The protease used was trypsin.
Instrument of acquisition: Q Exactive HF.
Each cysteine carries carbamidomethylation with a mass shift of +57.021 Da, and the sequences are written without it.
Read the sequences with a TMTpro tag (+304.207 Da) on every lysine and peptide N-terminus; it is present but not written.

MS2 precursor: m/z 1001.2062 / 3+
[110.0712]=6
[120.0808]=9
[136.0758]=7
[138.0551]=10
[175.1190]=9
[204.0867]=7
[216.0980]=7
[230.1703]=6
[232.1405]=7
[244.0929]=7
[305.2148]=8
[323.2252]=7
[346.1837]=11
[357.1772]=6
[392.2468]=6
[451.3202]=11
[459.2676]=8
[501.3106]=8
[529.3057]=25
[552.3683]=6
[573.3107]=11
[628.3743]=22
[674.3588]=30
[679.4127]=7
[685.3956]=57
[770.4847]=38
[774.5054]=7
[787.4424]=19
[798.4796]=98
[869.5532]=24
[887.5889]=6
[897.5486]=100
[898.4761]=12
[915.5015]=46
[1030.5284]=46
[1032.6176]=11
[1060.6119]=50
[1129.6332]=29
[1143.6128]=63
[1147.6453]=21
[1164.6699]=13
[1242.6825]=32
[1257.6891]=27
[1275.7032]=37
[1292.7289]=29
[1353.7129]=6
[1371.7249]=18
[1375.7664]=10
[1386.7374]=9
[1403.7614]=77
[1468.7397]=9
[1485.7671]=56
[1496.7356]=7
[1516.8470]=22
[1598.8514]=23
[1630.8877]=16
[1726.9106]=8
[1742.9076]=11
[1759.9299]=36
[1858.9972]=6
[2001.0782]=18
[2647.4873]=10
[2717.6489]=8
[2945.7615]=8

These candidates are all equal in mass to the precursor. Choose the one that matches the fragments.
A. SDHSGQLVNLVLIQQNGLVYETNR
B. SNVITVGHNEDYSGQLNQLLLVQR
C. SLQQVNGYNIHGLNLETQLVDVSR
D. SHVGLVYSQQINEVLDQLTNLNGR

SHVGLVYSQQINEVLDQLTNLNGR, option D. Matched b and y ions per candidate: 2 for A, 3 for B, 3 for C and 29 for D.

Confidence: near certain
Annotated peaks:
| m/z | ion |
|---|---|
| 110.0712 | Imm-H |
| 136.0758 | Imm-Y |
| 175.1190 | y1 |
| 216.0980 | internal-SQ |
| 232.1405 | y2 |
| 244.0929 | internal-NE |
| 305.2148 | whole tag |
| 346.1837 | y3 |
| 357.1772 | internal-INE |
| 392.2468 | b1 |
| 459.2676 | y4 |
| 501.3106 | a2 |
| 529.3057 | b2 |
| 573.3107 | y5 |
| 628.3743 | b3 |
| 674.3588 | y6 |
| 685.3956 | b4 |
| 770.4847 | a5 |
| 787.4424 | y7 |
| 798.4796 | b5 |
| 869.5532 | a6 |
| 897.5486 | b6 |
| 898.4761 | y8-17 |
| 915.5015 | y8 |
| 1030.5284 | y9 |
| 1032.6176 | a7 |
| 1060.6119 | b7 |
| 1129.6332 | b8-18 |
| 1143.6128 | y10 |
| 1147.6453 | b8 |
| 1242.6825 | y11 |
| 1257.6891 | b9-18 |
| 1275.7032 | b9 |
| 1353.7129 | y12-18 |
| 1371.7249 | y12 |
| 1375.7664 | a10 |
| 1386.7374 | b10-17 |
| 1403.7614 | b10 |
| 1468.7397 | y13-17 |
| 1485.7671 | y13 |
| 1516.8470 | b11 |
| 1598.8514 | y14 |
| 1630.8877 | b12 |
| 1726.9106 | y15 |
| 1742.9076 | b13-17 |
| 1759.9299 | b13 |
| 1858.9972 | b14 |